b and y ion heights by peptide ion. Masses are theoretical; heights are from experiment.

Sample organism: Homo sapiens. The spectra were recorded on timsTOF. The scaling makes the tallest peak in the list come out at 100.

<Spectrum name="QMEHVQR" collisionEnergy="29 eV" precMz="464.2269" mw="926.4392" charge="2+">
<productMz>799.39 668.35 625.28 539.30 402.25 303.18</productMz>
<int>25.00 100.00 14.09 48.19 48.19 15.00</int>
<ann>"y6" "y5" "b5" "y4" "y3" "y2"</ann>
</Spectrum>

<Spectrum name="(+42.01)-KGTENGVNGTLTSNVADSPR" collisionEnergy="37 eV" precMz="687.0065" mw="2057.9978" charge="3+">
<productMz>1415.68 1113.55 1000.47 946.46 899.42 845.41 842.40 758.38 757.88 728.36 708.34 644.34 629.29 609.31 607.80 572.27 545.27 500.74 474.23 473.73 450.21 359.20</productMz>
<int>26.81 32.47 100.00 45.36 27.32 40.21 10.31 54.64 31.45 22.68 5.15 67.53 13.40 38.13 62.89 53.61 56.20 50.00 12.37 49.49 90.72 31.45</int>
<ann>"b14" "b11" "b10" "y9" "b9" "y8" "b8" "y7" "b15(2+)" "b7" "b14(2+)" "y6" "b6" "y12(2+)" "b12(2+)" "b5" "y5" "b10(2+)" "y4" "y9(2+)" "b9(2+)" "y3"</ann>
</Spectrum>

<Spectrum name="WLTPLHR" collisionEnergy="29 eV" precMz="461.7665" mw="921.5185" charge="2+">
<productMz>748.41 736.45 623.36 522.31 425.26 401.22 312.18 300.17</productMz>
<int>44.19 47.51 100.00 40.89 25.98 40.33 40.89 4.97</int>
<ann>"b6" "y6" "y5" "y4" "y3" "b3" "y2" "b2"</ann>
</Spectrum>

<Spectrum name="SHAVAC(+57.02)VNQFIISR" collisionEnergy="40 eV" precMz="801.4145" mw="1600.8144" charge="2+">
<productMz>1377.73 1340.68 1306.69 1227.59 1207.63 1136.59 1114.51 976.56 967.44 877.49 839.38 763.45 725.34 635.39 626.27 488.32 466.24 395.20 375.24 296.14 262.15 225.10</productMz>
<int>10.22 9.12 28.17 14.64 46.97 65.19 44.75 16.58 16.03 71.00 14.92 29.00 29.83 24.87 64.11 19.06 56.05 73.49 46.97 100.00 11.88 25.15</int>
<ann>"y12" "b12" "y11" "b11" "y10" "y9" "b10" "y8" "b9" "y7" "b8" "y6" "b7" "y5" "b6" "y4" "b5" "b4" "y3" "b3" "y2" "b2"</ann>
</Spectrum>

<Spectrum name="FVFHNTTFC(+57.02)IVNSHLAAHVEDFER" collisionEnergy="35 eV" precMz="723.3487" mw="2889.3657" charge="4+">
<productMz>1267.59 1186.59 1154.51 1123.54 1073.50 1022.49 1002.46 994.48 980.48 948.95 931.43 909.44 868.94 847.41 812.40 794.37 762.86 746.36 705.84 695.30 662.33 645.31 593.80 566.26 537.25 531.27 501.74 466.22 451.23 304.16 247.14</productMz>
<int>31.03 5.75 32.76 58.64 33.33 40.80 28.15 59.18 52.29 55.18 18.97 50.59 51.71 8.04 70.12 47.12 41.94 48.85 100.00 37.35 51.71 47.12 51.71 29.88 55.76 37.35 45.41 47.71 41.94 49.41 45.41</int>
<ann>"b10" "y10" "b9" "y19(2+)" "y9" "y17(2+)" "y8" "b8" "b17(2+)" "y16(2+)" "y7" "b15(2+)" "y15(2+)" "b7" "y14(2+)" "y6" "y13(2+)" "b6" "y12(2+)" "y5" "y11(2+)" "b5" "y10(2+)" "y4" "y9(2+)" "b4" "y8(2+)" "y7(2+)" "y3" "y2" "b2"</ann>
</Spectrum>

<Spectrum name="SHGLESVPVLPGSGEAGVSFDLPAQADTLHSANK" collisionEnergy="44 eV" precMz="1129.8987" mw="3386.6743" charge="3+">
<productMz>1339.67 1252.63 1241.61 1185.07 1152.58 1019.55 971.49 907.46 906.47 807.40 770.42 710.35 669.37 626.82 395.20</productMz>
<int>47.49 20.20 55.57 47.49 53.52 10.10 29.30 20.20 49.49 48.49 41.41 100.00 51.51 53.52 51.51</int>
<ann>"y27(2+)" "y12" "y25(2+)" "y24(2+)" "b24(2+)" "b10" "y19(2+)" "y17(2+)" "b9" "b8" "y7" "b7" "y6" "y12(2+)" "b4"</ann>
</Spectrum>